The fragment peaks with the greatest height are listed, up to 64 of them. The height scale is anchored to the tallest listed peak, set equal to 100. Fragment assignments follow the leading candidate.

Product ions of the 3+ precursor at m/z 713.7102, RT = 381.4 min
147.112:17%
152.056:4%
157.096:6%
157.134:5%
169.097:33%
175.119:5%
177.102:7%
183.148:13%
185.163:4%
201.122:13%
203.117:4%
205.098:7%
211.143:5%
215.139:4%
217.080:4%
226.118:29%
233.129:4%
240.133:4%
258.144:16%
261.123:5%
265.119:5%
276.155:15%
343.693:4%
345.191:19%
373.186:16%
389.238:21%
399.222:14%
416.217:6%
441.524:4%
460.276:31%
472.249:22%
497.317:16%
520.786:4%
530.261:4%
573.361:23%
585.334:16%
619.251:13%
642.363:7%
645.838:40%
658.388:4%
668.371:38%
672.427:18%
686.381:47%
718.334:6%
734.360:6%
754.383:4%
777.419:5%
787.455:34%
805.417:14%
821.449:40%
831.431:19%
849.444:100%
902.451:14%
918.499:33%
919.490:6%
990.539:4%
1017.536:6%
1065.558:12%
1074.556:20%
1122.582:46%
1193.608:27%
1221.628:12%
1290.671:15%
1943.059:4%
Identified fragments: {"147.112": "y1", "276.155": "y2", "389.238": "y3", "460.276": "y4", "573.361": "y5", "672.427": "y6", "787.455": "y7", "918.499": "y8", "1065.558": "y9", "1122.582": "y10", "1193.608": "y11", "1290.671": "y12", "645.838": "y12 2+", "472.249": "b4", "585.334": "b5", "686.381": "b6", "343.693": "b6 2+", "849.444": "b7", "1017.536": "b9", "1074.556": "b10", "1221.628": "b11", "258.144": "y2-H2O", "668.371": "b6-H2O", "831.431": "b7-H2O", "416.217": "b7-H2O 2+", "658.388": "a6", "821.449": "a7", "169.097": "int. PA", "177.102": "int. GF-CO", "205.098": "int. GF", "215.139": "int. IT", "217.080": "int. TD", "226.118": "int. PAG", "233.129": "int. YP-CO", "261.123": "int. YP", "265.119": "int. TY", "373.186": "int. PAGF", "399.222": "int. DVIA", "619.251": "int. PAGFMD"}
Proposed peptide: VRTDITYPAGFMDVIAIEK, 99%
Modified residues: none
Calculated mass: 2138.1082 Da
Precursor mass error: +0.3 ppm
Matched intensity: 82%
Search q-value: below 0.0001
Source protein: 40S ribosomal protein S4 (TRIADDRAFT_37748, B3RYD1)
Protein positions: 76-94
Neutral mass: 2138.109 Da

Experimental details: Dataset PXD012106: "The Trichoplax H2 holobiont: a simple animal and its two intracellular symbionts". The origin of the sample is Trichoplax sp. H2. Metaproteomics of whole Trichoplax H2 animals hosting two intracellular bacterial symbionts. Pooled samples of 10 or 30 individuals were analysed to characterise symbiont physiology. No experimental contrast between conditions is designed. Recorded for this sample: material: whole animals. Digested with trypsin. MS instrument: Q Exactive | fragmentation: HCD.